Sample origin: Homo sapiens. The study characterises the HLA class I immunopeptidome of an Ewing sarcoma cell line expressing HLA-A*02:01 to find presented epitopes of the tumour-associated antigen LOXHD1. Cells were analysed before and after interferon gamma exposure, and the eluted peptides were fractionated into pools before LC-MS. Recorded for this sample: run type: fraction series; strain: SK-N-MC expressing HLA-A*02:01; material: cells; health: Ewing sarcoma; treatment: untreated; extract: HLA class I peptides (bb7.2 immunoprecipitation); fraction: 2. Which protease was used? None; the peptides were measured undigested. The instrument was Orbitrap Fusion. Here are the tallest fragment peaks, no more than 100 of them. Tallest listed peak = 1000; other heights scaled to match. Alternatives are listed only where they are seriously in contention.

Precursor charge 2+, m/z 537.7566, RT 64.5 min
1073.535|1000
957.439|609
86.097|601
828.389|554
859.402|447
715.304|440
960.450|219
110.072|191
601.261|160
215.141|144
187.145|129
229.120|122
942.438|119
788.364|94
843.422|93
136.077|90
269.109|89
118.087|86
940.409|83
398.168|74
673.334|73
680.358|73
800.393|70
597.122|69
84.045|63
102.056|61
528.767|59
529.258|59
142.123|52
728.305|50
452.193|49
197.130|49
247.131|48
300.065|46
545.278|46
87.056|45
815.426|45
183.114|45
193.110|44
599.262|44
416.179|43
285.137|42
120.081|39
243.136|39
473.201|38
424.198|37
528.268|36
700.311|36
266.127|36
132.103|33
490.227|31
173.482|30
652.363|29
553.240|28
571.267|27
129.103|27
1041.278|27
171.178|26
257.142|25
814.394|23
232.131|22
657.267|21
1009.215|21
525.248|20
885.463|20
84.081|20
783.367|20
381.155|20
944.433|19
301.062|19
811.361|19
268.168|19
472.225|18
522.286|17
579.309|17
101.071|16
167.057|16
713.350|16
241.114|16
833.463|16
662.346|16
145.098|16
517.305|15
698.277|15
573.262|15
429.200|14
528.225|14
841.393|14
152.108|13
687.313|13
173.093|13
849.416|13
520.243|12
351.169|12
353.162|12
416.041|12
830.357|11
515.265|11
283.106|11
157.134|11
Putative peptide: HMFGQNLEV [high]
PTMs: none
Error: +2.1 ppm
Intensity explained: 46%
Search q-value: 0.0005
From protein: Protein fuzzy homolog (FUZ, Q9BT04)
Protein's organism: Homo sapiens
Precursor neutral mass: 1073.499 Da
Interpreted peaks: 118.09 -> y1, 247.13 -> y2, 269.11 -> b2, 416.18 -> b3, 473.20 -> b4, 601.26 -> b5, 715.30 -> b6, 828.39 -> b7, 957.44 -> b8, 229.12 -> y2-H2O, 398.17 -> b3-H2O, 698.28 -> b6-NH3, 811.36 -> b7-NH3, 940.41 -> b8-NH3, 241.11 -> a2, 573.26 -> a5, 687.31 -> a6, 800.39 -> a7, 243.14 -> internal-LE, 84.05 -> imm(E-H2O), 86.10 -> imm(L/I), 87.06 -> imm(N), 101.07 -> imm(Q), 102.06 -> imm(E), 110.07 -> imm(H), 120.08 -> imm(F)
Likely co-fragmented peptide: ITADGAHFEL, 2+, precursor 537.27. Ions: 132.10 -> y1, 215.14 -> b2, 545.28 -> y4, 673.33 -> y6, 788.36 -> y7, 859.40 -> y8, 942.44 -> b9, 960.45 -> y9